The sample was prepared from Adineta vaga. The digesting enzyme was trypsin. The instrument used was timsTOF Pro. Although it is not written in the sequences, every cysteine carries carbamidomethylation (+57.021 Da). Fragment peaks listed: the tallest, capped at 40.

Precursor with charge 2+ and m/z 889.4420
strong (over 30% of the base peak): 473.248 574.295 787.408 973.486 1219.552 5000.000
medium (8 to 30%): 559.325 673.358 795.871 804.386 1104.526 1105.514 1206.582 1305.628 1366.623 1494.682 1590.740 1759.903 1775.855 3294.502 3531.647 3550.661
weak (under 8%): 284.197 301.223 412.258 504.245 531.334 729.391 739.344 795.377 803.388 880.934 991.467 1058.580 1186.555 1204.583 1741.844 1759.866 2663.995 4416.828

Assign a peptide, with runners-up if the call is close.
GILQFDMWNVTPSNR
Estimated probability: 0.99

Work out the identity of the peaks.
284.197 [b3]; 412.258 [b4]; 473.248 [y4]; 504.245 [int. LQFD]; 559.325 [b5]; 574.295 [y5]; 673.358 [y6]; 787.408 [y7]; 795.377 [y13-H2O++]; 795.871 [y13-NH3++]; 804.386 [y13++]; 880.934 [p-NH3++]; 973.486 [y8]; 991.467 [b8]; 1104.526 [y9]; 1105.514 [b9]; 1204.583 [b10]; 1219.552 [y10]; 1305.628 [b11]; 1366.623 [y11]; 1494.682 [y12]; 1590.740 [y13-NH3]

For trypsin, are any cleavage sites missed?
None present.